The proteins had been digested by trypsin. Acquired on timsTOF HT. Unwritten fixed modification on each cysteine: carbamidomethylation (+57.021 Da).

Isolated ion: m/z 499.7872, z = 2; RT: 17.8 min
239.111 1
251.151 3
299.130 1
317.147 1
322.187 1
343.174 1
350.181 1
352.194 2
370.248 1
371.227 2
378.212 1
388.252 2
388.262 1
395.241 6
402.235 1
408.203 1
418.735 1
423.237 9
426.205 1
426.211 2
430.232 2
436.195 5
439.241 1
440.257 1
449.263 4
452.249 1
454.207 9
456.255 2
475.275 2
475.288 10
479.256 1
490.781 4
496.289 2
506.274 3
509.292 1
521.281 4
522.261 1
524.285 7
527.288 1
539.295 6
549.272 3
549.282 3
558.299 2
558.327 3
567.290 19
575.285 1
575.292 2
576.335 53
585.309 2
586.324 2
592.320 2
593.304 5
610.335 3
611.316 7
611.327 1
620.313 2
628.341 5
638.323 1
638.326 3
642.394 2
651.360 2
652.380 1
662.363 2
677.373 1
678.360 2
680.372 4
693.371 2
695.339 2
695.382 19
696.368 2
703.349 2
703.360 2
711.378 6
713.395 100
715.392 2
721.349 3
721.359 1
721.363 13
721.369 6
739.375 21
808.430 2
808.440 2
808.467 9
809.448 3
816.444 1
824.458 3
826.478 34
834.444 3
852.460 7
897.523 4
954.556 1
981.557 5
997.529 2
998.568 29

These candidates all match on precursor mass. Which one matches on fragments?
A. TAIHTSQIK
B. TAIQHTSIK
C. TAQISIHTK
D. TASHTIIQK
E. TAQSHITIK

A. For the b and y ions, the match counts are 12 for A, 6 for B, 4 for C, 6 for D and 6 for E.

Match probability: 99%
Fragment ions: y3 at 388.252 | y4 at 475.288 | y5 at 576.335 | y6 at 713.395 | y7 at 826.478 | y8 at 897.523 | y8++ at 449.263 | b4 at 423.237 | b5 at 524.285 | b6 at 611.316 | b7 at 739.375 | b8 at 852.460 | y3-H2O at 370.248 | y3-NH3 at 371.227 | y5-H2O at 558.327 | y6-H2O at 695.382 | y6-NH3 at 696.368 | y7-H2O at 808.467 | y7-NH3 at 809.448 | y8-H2O++ at 440.257 | b5-H2O at 506.274 | b6-H2O at 593.304 | b7-H2O at 721.363 | b8-H2O at 834.444 | a4 at 395.241 | a5 at 496.289 | a7 at 711.378 | a8 at 824.458 | parent-H2O++ at 490.781 | parent at 998.568 | int(IH) at 251.151 | int(TSQ) at 317.147 | int(AIH) at 322.187 | int(TSQI) at 430.232 | int(HTSQ) at 454.207